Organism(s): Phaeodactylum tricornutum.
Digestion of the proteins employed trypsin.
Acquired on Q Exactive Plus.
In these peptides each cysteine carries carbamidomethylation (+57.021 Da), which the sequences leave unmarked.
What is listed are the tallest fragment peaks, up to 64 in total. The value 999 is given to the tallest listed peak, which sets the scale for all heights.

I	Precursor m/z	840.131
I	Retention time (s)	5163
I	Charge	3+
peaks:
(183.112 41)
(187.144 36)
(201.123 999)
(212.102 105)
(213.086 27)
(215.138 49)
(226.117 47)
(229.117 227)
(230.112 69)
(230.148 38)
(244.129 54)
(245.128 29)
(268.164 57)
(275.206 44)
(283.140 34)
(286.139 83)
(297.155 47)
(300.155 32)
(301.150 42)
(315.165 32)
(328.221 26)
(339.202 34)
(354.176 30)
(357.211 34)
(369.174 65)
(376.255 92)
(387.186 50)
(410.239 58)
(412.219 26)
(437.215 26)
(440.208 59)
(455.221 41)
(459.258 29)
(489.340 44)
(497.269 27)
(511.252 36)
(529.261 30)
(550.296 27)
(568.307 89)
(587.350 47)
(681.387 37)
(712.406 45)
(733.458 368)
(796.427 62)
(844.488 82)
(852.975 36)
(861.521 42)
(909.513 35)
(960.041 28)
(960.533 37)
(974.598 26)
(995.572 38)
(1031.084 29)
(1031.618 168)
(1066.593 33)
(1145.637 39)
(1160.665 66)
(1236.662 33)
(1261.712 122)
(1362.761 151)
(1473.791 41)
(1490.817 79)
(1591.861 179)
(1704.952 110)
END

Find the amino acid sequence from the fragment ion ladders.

The 3+ precursor at m/z 840.131 corresponds to a neutral mass of 2517.371 Da.

We read the y series from the C-terminus, starting from water plus a proton (19.018):
y2 275.206: +256.188 = maybe K + K
y3 376.255: +101.049 = T
y4 489.340: +113.085 = L/I
y6 733.458: +244.118 = a gap that fits F + P, or L/I + M (order open)
y7 861.521: +128.063 = Q
y8 974.598: +113.077 = L/I
y9 1031.618: +57.020 = G
y10 1160.665: +129.047 = E
y11 1261.712: +101.047 = T
y12 1362.761: +101.049 = T
y13 1490.817: +128.056 = Q
y14 1591.861: +101.044 = T
y15 1704.952: +113.091 = L/I
From the end of the y ladder to the whole peptide (MH+): 813.43 = residues not identified by this step

b series read N-terminus first; origin at a proton (1.007):
b2 229.117: +228.110 = a gap that fits D + L/I, or E + V, or M + P (order open)
b3 286.139: +57.022 = G
b4 387.186: +101.047 = T
b6 529.261: +142.075 = maybe A + A

Given the precursor mass, the b ion at 529.261 and the y ion at 1704.952 break bonds that are 285.17 apart: residues not identified by this step

Result: <gap 228.110>GT<gap 142.075><gap 285.17>LTQTTEGLQ<gap 244.118>LT<gap 256.188>, incomplete where a mass is shown. Any L could be I.

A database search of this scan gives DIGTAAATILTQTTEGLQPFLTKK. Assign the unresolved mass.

DI weighs 228.111, for the gap of 228.110.
AA weighs 142.074, for the gap of 142.075.
ATI weighs 285.169, for the gap of 285.17.
PF weighs 244.121, for the gap of 244.118.
KK weighs 256.190, for the gap of 256.188.
The whole peptide comes to 2517.369 Da, against 2517.371 measured.

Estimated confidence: confident
Peak assignments: 275.206: y2+, 376.255: y3+, 489.340: y4+, 733.458: y6+, 861.521: y7+, 974.598: y8+, 1031.618: y9+, 1160.665: y10+, 1261.712: y11+, 1362.761: y12+, 1490.817: y13+, 1591.861: y14+, 796.427: y14++, 1704.952: y15+, 852.975: y15++, 909.513: y16++, 960.041: y17++, 995.572: y18++, 1031.084: y19++, 1066.593: y20++, 1145.637: y22++, 229.117: b2+, 286.139: b3+, 387.186: b4+, 529.261: b6+, 844.488: y7-NH3+, 1473.791: y13-NH3+, 369.174: b4-H2O+, 440.208: b5-H2O+, 511.252: b6-H2O+, 201.123: a2+, 187.144: int. TI-CO, 212.102: int. TQ-H2O, 215.138: int. TI, 226.117: int. QP, 230.112: int. TQ, 230.148: int. TK, 244.129: int. TAA, 245.128: int. PF, 300.155: int. EGL, 301.150: int. GTAA, 315.165: int. TAAA, 328.221: int. TIL, 339.202: int. LQP, 357.211: int. AATI, 459.258: int. PFLT, 587.350: int. PFLTK